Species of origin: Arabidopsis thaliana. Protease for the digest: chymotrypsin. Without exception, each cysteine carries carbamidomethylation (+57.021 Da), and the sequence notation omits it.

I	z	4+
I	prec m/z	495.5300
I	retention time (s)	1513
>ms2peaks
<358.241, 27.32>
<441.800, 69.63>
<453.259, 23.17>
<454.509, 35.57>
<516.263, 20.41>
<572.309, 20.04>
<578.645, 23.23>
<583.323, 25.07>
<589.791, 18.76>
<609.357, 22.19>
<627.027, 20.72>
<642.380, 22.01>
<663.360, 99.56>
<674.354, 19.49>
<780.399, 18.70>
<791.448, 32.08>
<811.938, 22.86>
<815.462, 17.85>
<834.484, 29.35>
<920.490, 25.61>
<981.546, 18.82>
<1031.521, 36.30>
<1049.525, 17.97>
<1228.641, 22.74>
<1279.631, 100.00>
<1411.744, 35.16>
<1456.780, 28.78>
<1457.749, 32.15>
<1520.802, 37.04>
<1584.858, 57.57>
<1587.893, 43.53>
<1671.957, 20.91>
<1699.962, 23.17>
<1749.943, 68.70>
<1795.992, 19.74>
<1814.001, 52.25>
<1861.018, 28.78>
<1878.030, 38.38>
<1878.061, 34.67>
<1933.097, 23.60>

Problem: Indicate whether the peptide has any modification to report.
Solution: No, there is none to report.

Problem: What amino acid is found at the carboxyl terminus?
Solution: Phenylalanine (F).

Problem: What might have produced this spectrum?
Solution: TKKTKLTEEEKNRLNF (very high, 99%)

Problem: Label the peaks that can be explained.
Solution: 358.241 = b3 | 516.263 = y8-H2O^2 | 589.791 = y9^2 | 663.360 = y5 | 791.448 = y6 | 920.490 = y7 | 1031.521 = y8-H2O | 1049.525 = y8 | 1279.631 = y10 | 1520.802 = y12 | 1671.957 = a14 | 1699.962 = b14 | 1749.943 = y14 | 1795.992 = b15-H2O | 1814.001 = b15 | 1861.018 = y15-NH3 | 1878.030 = y15

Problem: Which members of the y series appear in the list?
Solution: y5, y6, y7, y8, y9, y10, y12, y14 and y15.

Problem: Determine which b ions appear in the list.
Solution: b3, b14 and b15.

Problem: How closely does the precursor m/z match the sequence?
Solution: The m/z should be 495.5285 in theory, so the error is +3.1 ppm.